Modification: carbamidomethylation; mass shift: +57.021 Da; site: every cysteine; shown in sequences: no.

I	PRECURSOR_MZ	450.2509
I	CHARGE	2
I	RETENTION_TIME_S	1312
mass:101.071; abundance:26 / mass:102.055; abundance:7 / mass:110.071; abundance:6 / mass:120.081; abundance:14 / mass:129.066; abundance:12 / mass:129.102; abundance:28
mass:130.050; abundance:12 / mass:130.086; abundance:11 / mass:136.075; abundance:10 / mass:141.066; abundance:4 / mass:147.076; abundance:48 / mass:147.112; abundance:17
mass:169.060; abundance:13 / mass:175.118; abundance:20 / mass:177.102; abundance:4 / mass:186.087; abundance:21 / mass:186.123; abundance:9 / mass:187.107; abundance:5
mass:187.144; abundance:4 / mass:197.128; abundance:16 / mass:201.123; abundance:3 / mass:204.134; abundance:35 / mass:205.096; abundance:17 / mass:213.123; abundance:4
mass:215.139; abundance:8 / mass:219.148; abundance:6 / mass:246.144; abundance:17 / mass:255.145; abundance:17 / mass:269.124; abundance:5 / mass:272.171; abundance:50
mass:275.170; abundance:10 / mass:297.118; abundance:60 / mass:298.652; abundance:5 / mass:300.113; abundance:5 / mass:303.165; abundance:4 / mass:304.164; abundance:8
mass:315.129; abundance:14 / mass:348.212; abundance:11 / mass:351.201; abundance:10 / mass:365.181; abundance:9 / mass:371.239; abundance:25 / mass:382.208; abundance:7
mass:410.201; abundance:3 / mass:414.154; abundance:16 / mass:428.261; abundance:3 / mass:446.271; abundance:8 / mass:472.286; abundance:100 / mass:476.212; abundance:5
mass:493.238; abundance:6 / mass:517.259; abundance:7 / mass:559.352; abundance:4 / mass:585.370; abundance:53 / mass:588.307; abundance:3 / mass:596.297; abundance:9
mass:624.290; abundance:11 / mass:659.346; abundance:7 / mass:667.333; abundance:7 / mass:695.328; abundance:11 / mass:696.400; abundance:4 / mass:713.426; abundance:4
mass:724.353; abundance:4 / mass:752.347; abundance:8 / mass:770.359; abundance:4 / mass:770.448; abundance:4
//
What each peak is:
imm Q 101.071
a1 102.055
b2-H2O 169.060
y1 175.118
int(GQ) 186.087
int(IT-CO) 187.144
int(VP) 197.128
int(TV) 201.123
int(IT) 215.139
y2-NH3 255.145
y2 272.171
b3-H2O 297.118
b3 315.129
y6-H2O++ 348.212
y3 371.239
b4-H2O 410.201
y4 472.286
y5 585.370
y6-NH3 696.400
y6 713.426
y7 770.448
Interpretation: EGQITVPR
Est. probability: 0.99
Lower-ranked matches: none
Mods: none
Elemental formula: C38H66N12O13
Calculated mass: 898.4872 Da
Matched intensity: 52%
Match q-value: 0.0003
Measured neutral mass: 898.487 Da
Stretches of unproven order: none

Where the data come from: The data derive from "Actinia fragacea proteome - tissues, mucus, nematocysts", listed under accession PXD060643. Taxon: Actinia fragacea. Recorded for this sample: extract: SDT buffer protein extract, trypsin digest. The protease used was trypsin. Instrument = Q Exactive HF; fragmentation = HCD.